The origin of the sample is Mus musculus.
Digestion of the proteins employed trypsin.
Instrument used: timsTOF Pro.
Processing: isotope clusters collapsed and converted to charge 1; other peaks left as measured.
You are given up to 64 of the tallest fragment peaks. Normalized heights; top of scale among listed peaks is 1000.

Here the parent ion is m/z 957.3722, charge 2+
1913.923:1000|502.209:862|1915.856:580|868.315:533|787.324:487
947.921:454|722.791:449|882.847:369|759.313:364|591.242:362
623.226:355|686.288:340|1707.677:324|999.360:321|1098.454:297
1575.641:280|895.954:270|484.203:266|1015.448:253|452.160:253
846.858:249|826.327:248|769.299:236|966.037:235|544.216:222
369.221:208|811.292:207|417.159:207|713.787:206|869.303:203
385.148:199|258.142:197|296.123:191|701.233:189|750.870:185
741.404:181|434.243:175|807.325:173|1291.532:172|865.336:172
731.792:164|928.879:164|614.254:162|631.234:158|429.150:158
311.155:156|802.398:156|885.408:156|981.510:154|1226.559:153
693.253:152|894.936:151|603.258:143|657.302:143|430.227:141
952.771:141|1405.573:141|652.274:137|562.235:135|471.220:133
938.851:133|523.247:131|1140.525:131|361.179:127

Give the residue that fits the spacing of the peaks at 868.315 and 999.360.
They sit 131.045 apart, and that matches methionine (M) (residue mass 131.040).

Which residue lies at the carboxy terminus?
Methionine, written M.

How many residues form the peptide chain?
Length: 21 residues.

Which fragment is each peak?
452.160 [y5]; 623.226 [y8]; 811.292 [y10]; 868.315 [y11]; 999.360 [y12]; 502.209 [b4]; 787.324 [b7]; 1291.532 [b13]; 1405.573 [b15]; 731.792 [b16 2+]; 1707.677 [b19]; 882.847 [b20 2+]; 484.203 [b4-H2O]; 826.327 [b8-H2O]; 722.791 [b16-H2O 2+]

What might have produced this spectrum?
1) EEKDPGMGAMGGMGGGMGGGM (99%)